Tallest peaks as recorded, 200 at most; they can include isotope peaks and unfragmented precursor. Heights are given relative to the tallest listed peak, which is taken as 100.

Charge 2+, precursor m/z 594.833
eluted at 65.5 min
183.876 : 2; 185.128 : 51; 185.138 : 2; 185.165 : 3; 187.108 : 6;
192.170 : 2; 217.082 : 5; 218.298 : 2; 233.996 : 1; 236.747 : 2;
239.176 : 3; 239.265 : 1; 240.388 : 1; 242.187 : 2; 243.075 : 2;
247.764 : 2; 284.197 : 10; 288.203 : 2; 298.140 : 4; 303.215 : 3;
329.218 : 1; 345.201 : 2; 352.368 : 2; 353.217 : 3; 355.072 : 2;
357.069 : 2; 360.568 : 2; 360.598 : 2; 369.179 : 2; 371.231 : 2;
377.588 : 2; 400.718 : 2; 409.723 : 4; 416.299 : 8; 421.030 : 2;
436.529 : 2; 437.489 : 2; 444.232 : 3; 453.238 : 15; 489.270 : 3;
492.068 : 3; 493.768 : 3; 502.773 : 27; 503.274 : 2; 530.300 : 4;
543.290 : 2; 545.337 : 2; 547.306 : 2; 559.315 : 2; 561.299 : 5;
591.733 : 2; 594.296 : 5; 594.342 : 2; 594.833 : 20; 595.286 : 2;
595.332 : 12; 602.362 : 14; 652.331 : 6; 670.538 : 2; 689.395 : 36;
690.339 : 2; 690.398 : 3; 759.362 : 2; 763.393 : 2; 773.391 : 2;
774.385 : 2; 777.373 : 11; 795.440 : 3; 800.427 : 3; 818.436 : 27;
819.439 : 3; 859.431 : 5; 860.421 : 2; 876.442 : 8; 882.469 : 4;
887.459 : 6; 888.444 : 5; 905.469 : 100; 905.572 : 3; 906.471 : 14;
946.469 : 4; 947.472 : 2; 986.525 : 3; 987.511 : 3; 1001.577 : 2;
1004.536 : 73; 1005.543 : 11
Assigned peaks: 303.215 = y2, 416.299 = y3, 545.337 = y4, 602.362 = y5, 689.395 = y6, 345.201 = y6²⁺, 818.436 = y7, 409.723 = y7²⁺, 905.469 = y8, 453.238 = y8²⁺, 1004.536 = y9, 502.773 = y9²⁺, 559.315 = y10²⁺, 185.128 = b2, 284.197 = b3, 371.231 = b4, 800.427 = y7-H2O, 400.718 = y7-H2O²⁺, 887.459 = y8-H2O, 888.444 = y8-NH3, 444.232 = y8-H2O²⁺, 986.525 = y9-H2O, 987.511 = y9-NH3, 493.768 = y9-H2O²⁺, 353.217 = b4-H2O, 594.833 = precursor²⁺, 187.108 = int VS, 217.082 = int SE, 503.274 = y9²⁺ iso1, 595.332 = precursor²⁺ iso1, 690.398 = y6 iso1, 819.439 = y7 iso1, 906.471 = y8 iso1, 1005.543 = y9 iso1
Best candidate: AIVSESGEIRK
Reliability: 0.99
Chemical formula: C50H89N15O18; Monoisotopic mass: 1187.6510 Da; Bonds covered: 9 of 10; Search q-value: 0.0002; Protein match: DNA-directed RNA polymerase subunit beta' (rpoC, Q8KG14); Position in protein: 1144-1154; Organism: Chlorobaculum tepidum

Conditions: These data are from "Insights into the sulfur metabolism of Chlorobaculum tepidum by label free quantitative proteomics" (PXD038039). The biological material was derived from Chlorobaculum tepidum TLS. Recorded for this sample: material: whole cell lysate; time: 20 hours post incubation. Protease for the digest: trypsin. The technique used to fragment the peptides was HCD.